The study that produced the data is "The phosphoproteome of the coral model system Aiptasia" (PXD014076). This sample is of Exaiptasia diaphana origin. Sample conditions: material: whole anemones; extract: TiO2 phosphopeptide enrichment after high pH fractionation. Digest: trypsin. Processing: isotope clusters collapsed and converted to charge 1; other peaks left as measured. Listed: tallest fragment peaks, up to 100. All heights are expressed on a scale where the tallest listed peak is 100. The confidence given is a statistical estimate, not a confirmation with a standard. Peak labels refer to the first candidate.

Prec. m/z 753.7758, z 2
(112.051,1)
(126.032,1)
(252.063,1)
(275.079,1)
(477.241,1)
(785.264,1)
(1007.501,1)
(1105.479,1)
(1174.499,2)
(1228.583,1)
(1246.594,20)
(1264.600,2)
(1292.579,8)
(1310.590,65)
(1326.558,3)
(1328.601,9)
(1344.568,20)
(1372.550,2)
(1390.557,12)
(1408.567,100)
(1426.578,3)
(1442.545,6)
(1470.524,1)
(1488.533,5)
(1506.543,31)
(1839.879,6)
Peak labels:
y5: 477.241
y10: 1105.479
y10-H3PO4: 1007.501
y11-H3PO4: 1174.499
b7-H3PO4: 785.264
precursor: 1506.543
Likeliest peptide: SM(ox)S(ph)RTGS(ph)FGSTGR (low); S(ph)M(ox)SRTGS(ph)FGSTGR (very low); SM(ox)S(ph)RT(ph)GSFGSTGR (very low); S(ph)M(ox)SRT(ph)GSFGSTGR (very low)
From protein: N-myc downstream regulated (A0A913X1D2)
Position in protein: 315-327
Species: Exaiptasia diaphana